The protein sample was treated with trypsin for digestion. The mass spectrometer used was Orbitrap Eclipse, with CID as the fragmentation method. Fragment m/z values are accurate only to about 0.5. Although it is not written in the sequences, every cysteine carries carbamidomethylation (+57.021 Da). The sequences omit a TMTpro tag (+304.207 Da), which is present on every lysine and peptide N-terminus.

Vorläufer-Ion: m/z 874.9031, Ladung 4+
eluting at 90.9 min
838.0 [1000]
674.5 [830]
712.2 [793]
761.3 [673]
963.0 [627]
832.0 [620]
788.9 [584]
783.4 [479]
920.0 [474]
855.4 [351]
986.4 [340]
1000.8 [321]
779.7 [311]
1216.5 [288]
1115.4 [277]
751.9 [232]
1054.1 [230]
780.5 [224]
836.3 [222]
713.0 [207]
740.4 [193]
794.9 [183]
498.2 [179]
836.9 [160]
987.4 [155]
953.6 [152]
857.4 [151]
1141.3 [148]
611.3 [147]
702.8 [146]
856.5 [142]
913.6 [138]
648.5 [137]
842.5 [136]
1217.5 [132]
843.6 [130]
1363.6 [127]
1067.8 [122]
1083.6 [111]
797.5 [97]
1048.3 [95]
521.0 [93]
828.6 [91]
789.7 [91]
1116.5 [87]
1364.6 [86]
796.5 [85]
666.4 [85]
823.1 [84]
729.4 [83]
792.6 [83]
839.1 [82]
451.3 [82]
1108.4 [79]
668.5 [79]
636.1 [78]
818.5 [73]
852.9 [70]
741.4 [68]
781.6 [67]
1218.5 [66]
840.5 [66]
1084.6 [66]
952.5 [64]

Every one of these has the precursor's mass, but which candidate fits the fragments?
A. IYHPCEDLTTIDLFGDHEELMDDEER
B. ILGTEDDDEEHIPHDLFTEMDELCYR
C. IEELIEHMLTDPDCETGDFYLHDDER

Candidate B.

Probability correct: 99%
Assigned peaks: y3 (498.2), y4 (611.3), y5 (740.4), y6 (855.4), y7 (986.4), y8 (1115.4), y9 (1216.5), y10 (1363.6), y12^2 (796.5), y14^2 (913.6), b5 (818.5), b14^2 (953.6), b14^3 (636.1), b15^3 (674.5), b16^2 (1067.8), b16^3 (712.2), b17^2 (1141.3), b17^3 (761.3), b19^3 (838.0), b21^3 (920.0), b22^3 (963.0), b23^3 (1000.8), b24^3 (1054.1), b25^3 (1108.4), y5 iso1 (741.4), y6 iso1 (856.5), y7 iso1 (987.4), y8 iso1 (1116.5), y9 iso1 (1217.5), y10 iso1 (1364.6)